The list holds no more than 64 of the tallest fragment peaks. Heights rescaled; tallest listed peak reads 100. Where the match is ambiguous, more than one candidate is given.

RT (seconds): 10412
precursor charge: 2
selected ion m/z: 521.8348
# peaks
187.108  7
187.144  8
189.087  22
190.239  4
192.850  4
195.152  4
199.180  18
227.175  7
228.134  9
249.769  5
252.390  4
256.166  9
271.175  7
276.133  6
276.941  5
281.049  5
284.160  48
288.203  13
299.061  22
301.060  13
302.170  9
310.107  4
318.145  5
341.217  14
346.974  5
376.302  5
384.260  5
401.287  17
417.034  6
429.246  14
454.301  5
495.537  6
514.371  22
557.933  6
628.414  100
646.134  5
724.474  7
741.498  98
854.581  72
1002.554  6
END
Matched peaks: [(628.414, "y5"), (741.498, "y6"), (854.581, "y7"), (284.160, "b3-H2O"), (514.371, "y4"), (189.087, "b2"), (199.180, "int LL-CO"), (401.287, "y3"), (341.217, "int LLN"), (288.203, "y2"), (302.170, "b3"), (228.134, "int LN"), (271.175, "y2-NH3"), (724.474, "y6-NH3"), (227.175, "int LL"), (454.301, "int LLNL"), (384.260, "y3-NH3")]
Matches:
1. STLLNLLLR (99%)
Calculated mass: 1041.6546 Da
Intensity explained: 75%
Organism: Chlorobaculum tepidum

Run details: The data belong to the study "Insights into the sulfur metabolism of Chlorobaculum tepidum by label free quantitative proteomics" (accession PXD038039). Sample origin: Chlorobaculum tepidum TLS. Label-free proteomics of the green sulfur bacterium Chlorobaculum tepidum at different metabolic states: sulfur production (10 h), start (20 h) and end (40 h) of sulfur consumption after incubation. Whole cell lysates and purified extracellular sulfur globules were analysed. Experimental condition: material: whole cell lysate; time: 40 hours post incubation. Proteolysis was carried out with trypsin. Fragmentation was done with HCD.